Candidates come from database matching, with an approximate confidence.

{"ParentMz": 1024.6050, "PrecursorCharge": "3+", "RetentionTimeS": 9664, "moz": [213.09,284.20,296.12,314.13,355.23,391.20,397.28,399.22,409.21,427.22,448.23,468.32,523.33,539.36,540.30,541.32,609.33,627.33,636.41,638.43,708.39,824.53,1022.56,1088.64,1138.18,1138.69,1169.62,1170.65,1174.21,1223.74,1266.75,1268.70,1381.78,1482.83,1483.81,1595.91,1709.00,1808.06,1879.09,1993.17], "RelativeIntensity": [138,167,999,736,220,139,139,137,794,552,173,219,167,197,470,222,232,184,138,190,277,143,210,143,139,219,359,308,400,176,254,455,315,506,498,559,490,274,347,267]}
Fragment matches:
* 296.12 = b3-H2O
* 409.21 = b4-H2O
* 314.13 = b3
* 1595.91 = y12
* 427.22 = b4
* 1482.83 = y11
* 1709.00 = y13
* 540.30 = b5
* 1268.70 = y9
* 1174.21 = b22-NH3^2
* 1169.62 = y8
* 1879.09 = y15
* 1381.78 = y10
* 708.39 = y5
* 1808.06 = y14
* 1266.75 = y22^2
* 609.33 = b6-H2O
* 355.23 = internal AVAL
* 1022.56 = y7
* 627.33 = b6
* 448.23 = y3
* 284.20 = internal VAL
* 1088.64 = y18^2
* 1138.18 = y19^2
* 213.09 = b2
* 399.22 = a4
Interpretation: DPTLLSVAVALLAVLLTLVFWKFIWSR
Conf.: 99%
Mods: none
Error: -1.8 ppm
Matched intensity: 76%
Cleavages seen: 18 of 26
From protein: Signal recognition particle receptor subunit beta (Srprb, P47758)
Protein positions: 32-58
Organism: Mus musculus
Neutral mass: 3070.793 Da
Order not shown by the fragments: D1-P2, V7-A8, A10-L12, W21-K22, F23-I24, W25-R27

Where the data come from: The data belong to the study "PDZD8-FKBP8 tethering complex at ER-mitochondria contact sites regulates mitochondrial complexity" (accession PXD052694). The sample analysed here came from Mus musculus. Sample conditions: strain: Neuro2a; material: cells; genotype: Pdzd8-V5-TurboID knock-in; treatment: biotin; dose: 50 µM; time: 30 min; medium: DMEM complete; extract: streptavidin-enriched biotinylated peptides. Proteolysis: trypsin. These spectra were measured on Q Exactive.